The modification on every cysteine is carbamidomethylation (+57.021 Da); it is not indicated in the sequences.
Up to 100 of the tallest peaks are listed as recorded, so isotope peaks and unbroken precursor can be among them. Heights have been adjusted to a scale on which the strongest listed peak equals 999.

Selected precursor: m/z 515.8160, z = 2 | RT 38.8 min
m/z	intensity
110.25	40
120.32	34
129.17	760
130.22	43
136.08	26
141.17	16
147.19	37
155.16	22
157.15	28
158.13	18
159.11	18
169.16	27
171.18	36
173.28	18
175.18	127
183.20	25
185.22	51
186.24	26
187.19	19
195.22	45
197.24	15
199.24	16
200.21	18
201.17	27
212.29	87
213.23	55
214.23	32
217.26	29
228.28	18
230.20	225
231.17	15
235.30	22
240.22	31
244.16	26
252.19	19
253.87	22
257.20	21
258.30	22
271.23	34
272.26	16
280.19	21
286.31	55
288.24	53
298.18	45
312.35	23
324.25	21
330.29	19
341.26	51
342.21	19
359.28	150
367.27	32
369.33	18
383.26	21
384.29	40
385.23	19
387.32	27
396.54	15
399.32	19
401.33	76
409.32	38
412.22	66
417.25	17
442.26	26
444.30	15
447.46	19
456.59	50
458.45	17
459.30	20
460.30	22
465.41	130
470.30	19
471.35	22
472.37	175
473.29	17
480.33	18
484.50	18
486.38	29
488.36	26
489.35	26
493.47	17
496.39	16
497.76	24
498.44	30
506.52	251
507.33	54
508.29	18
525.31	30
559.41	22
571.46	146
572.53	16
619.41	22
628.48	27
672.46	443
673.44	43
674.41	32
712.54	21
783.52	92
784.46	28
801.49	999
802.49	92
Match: TKETVAILR (secure, 99%)
Calculated mass: 1029.6182 Da
Error: -0.8 ppm
Backbone bonds with an ion: 8 of 8
From protein: Uncharacterized protein (SPN3US_0010, G5DEA3)
Position in protein: 74-82
Organism: Salmonella phage
Ions assigned: y7 = 801.49; y6 = 672.46; b2 = 230.20; y4 = 472.37; b3 = 359.28; y5 = 571.46; y8^2+ = 465.41; y1 = 175.18; y7 13C = 802.49; y7-18 = 783.52; b2-18 = 212.29; y3 = 401.33; y2 = 288.24; b3-18 = 341.26; y6 13C = 673.44; y3-17 = 384.29; y1-18 = 157.15; b4-18 = 442.26; b4 = 460.30; b5 = 559.41; y4 13C = 473.29; y5 13C = 572.53

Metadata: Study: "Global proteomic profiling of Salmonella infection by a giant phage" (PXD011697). The sample is from Salmonella phage SPN3US. Conditions of this sample: material: cells; medium: M9CA medium with glucose. The protease here was trypsin. The measurements were made on Orbitrap Fusion Lumos. Fragment m/z values are accurate only to about 0.5.